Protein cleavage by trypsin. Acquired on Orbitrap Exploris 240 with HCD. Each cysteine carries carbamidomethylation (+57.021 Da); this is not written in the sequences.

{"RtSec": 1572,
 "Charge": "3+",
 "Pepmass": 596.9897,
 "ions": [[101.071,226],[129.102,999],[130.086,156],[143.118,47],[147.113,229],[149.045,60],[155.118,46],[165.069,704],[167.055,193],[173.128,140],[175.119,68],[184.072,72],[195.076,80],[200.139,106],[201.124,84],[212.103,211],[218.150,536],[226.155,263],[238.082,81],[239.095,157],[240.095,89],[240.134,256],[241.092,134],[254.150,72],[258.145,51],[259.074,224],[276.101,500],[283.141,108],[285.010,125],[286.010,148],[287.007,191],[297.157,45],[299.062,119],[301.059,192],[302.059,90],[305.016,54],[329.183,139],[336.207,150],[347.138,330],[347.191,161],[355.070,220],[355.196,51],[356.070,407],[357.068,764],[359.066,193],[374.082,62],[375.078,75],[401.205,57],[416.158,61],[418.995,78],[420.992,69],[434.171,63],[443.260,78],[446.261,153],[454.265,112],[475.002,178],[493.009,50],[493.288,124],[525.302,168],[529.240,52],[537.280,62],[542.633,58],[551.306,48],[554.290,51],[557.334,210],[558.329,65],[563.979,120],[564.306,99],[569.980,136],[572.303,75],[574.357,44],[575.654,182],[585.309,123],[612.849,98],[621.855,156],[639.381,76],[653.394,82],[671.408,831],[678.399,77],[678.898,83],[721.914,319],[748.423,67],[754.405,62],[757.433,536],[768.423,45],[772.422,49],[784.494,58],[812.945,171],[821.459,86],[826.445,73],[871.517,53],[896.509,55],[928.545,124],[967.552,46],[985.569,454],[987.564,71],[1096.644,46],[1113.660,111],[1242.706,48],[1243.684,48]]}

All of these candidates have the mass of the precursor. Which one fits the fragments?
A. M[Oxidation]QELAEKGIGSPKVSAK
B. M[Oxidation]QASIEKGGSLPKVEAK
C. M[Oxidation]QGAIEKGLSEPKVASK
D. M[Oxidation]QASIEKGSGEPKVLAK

M[Oxidation]QASIEKGGSLPKVEAK, choice B. b and y ions matched to peaks: 5 for A, 23 for B, 4 for C and 17 for D.

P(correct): 0.99
Fragment ions: 101.07 (immonium Q) | 129.10 (y1-H2O) | 130.09 (y1-NH3) | 147.11 (y1) | 200.14 (y2-H2O) | 201.12 (y2-NH3) | 212.10 (b2-CH4SO) | 218.15 (y2) | 226.16 (PK internal) | 240.13 (EK-H2O internal) | 258.15 (EK internal) | 259.07 (b2-NH3) | 276.10 (b2) | 283.14 (b3-CH4SO) | 329.18 (y3-H2O) | 336.21 (y6²⁺) | 347.14 (b3) | 347.19 (y3) | 355.20 (GSLP internal) | 401.21 (ASIE internal) | 416.16 (b4-H2O) | 434.17 (b4) | 446.26 (y4) | 454.27 (PKVE internal) | 493.29 (y10²⁺) | 525.30 (PKVEA internal) | 529.24 (b5-H2O) | 557.33 (y11²⁺) | 574.36 (y5) | 575.65 (p-CH4SO³⁺) | 612.85 (y12-H2O²⁺) | 621.86 (y12²⁺) | 653.39 (y6-H2O) | 671.41 (y6) | 678.40 (y13²⁺) | 678.90 (y13²⁺ M+1) | 721.91 (y14²⁺) | 748.42 (y15-H2O²⁺) | 757.43 (y15²⁺) | 784.49 (y7) | 812.95 (y16-NH3²⁺) | 821.46 (y16²⁺) | 871.52 (y8) | 928.55 (y9) | 967.55 (y10-H2O) | 985.57 (y10) | 1096.64 (y11-NH3) | 1113.66 (y11) | 1242.71 (y12)